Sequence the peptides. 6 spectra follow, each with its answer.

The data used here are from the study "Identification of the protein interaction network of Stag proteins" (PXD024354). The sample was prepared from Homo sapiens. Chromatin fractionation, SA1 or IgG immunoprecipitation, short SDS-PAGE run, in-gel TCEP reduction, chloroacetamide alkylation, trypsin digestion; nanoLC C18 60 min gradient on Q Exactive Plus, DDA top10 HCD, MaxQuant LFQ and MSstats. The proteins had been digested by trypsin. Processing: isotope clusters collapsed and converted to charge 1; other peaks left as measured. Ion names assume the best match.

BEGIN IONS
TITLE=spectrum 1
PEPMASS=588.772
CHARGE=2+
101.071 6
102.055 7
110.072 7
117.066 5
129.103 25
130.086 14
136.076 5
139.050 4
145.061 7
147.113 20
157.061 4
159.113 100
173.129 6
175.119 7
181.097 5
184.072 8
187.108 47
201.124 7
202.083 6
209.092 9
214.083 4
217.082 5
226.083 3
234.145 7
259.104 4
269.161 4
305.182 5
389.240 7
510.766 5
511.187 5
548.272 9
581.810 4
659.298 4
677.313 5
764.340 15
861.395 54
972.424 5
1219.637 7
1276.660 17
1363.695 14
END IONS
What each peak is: 147.113 (y1); 234.145 (y2); 305.182 (y3); 548.272 (y5); 677.313 (y6); 764.340 (y7); 861.395 (y8); 187.108 (b2); 129.103 (y1-H2O); 130.086 (y1-NH3); 659.298 (y6-H2O); 972.424 (y9-H2O); 159.113 (a2); 217.082 (internal SE); 102.055 (imm(E))
Peptide: SVEPSENEASK
Certainty: 99%
Modifications: none | Elemental formula: C47H77N13O22 | Intensity explained: 67% | Cleavages seen: 8 of 10 | Cleavage: one end was not made by the enzyme | Order not shown by the fragments: S1-V2, N7-E8

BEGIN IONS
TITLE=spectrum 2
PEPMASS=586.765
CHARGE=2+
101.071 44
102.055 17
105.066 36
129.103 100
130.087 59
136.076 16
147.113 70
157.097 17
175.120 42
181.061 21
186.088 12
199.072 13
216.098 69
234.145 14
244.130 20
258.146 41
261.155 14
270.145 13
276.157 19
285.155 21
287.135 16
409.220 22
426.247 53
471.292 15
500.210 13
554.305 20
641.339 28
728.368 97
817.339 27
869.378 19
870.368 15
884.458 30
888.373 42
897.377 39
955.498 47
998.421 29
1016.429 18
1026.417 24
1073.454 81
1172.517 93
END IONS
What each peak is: 147.113 (y1); 276.157 (y2); 817.339 (y7); 888.373 (y8); 1016.429 (y9); 1073.454 (y10); 157.097 (b2); 285.155 (b3); 897.377 (b9); 1026.417 (b10); 130.087 (y1-NH3); 258.146 (y2-H2O); 870.368 (y8-H2O); 998.421 (y9-H2O); 500.210 (y9-NH3^2); 129.103 (a2); 869.378 (a9); 1172.517 (precursor); 186.088 (internal GQ); 101.071 (imm(Q)); 102.055 (imm(E))
Peptide: VGQAMASTEEK with a sodium ion in place of a proton (+21.982 Da) (unlocalised)
Certainty: 90%

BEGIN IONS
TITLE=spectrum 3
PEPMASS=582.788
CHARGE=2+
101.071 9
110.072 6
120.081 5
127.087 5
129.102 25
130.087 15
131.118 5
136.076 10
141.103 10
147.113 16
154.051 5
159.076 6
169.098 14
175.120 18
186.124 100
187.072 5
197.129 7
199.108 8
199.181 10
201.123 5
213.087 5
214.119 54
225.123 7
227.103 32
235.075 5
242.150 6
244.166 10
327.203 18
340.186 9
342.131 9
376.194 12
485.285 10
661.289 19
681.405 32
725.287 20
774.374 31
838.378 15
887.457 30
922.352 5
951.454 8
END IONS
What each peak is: 175.120 (y1); 376.194 (y3); 725.287 (y6); 838.378 (y7); 951.454 (y8); 214.119 (b2); 327.203 (b3); 661.289 (y6-CH4SO); 774.374 (y7-CH4SO); 887.457 (y8-CH4SO); 186.124 (a2)
Peptide: NVILSM(+15.99)DNSR
Certainty: 99%
Modifications: oxidation on M6 | Elemental formula: C46H81N15O18S | Intensity explained: 53% | Cleavages seen: 5 of 9 | Cleavage: one end was not made by the enzyme | Order not shown by the fragments: N1-V2, S5-D7, N8-S9

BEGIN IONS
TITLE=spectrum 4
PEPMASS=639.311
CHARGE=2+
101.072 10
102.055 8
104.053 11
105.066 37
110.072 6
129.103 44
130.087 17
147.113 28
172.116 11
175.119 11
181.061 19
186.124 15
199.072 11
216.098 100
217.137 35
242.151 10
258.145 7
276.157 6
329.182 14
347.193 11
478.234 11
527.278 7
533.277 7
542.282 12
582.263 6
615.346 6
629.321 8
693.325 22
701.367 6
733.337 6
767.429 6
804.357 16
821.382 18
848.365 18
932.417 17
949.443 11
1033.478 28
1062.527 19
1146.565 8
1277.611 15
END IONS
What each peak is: 147.113 (y1); 276.157 (y2); 347.193 (y3); 478.234 (y4); 693.325 (y6); 821.382 (y7); 949.443 (y8); 1062.527 (y9); 216.098 (b2); 329.182 (b3); 129.103 (y1-H2O); 130.087 (y1-NH3); 258.145 (y2-H2O); 804.357 (y7-NH3); 932.417 (y8-NH3); 199.072 (b2-NH3); 1277.611 (precursor); 242.151 (internal QL); 101.072 (imm(Q)); 102.055 (imm(E)); 104.053 (imm(M))
Peptide: SQLQQSQMAEK
Certainty: 99%
Modifications: none | Elemental formula: C51H88N16O20S | Intensity explained: 62% | Cleavages seen: 8 of 10 | Cleavage: one end was not made by the enzyme | Order not shown by the fragments: S1-Q2, S6-Q7

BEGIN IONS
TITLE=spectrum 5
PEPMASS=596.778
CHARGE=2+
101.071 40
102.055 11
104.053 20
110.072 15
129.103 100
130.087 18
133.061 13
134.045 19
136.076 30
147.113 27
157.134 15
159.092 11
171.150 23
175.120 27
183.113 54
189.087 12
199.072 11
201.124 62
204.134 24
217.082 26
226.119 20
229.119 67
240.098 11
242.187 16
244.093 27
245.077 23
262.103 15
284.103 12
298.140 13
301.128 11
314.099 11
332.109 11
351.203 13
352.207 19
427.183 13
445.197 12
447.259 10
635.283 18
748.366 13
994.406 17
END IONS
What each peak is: 134.045 (y1); 262.103 (y2); 635.283 (y5); 748.366 (y6); 229.119 (b2); 445.197 (b4); 244.093 (y2-H2O); 245.077 (y2-NH3); 298.140 (b3-H2O); 427.183 (b4-H2O); 201.124 (a2); 314.099 (internal DSE-H2O); 332.109 (internal DSE); 101.071 (imm(Q)); 102.055 (imm(E)); 104.053 (imm(M))
Peptide: LDSELKNMQD
Certainty: 99%
Modifications: none | Elemental formula: C48H81N13O20S | Intensity explained: 41% | Cleavages seen: 5 of 9 | Cleavage: one end was not made by the enzyme | Order not shown by the fragments: L1-D2, S3-E4, K6-M8

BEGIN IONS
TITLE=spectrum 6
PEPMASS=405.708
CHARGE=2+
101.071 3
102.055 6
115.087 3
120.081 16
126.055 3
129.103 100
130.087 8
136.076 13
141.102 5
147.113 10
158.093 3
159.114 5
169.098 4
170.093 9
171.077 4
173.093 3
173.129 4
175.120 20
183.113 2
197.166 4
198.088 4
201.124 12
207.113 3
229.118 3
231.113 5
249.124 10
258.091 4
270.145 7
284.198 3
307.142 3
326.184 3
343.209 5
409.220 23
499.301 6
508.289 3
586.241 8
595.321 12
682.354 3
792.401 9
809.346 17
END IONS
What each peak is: 175.120 (y1); 409.220 (y3); 508.289 (y4); 595.321 (y5); 682.354 (y6); 158.093 (y1-NH3); 198.088 (b2-H2O); 101.071 (a1); 120.081 (imm(F))
Peptide: QSSVSFR
Certainty: 99%
Modifications: none | Elemental formula: C34H55N11O12 | Intensity explained: 24% | Cleavages seen: 5 of 6 | Order not shown by the fragments: S5-F6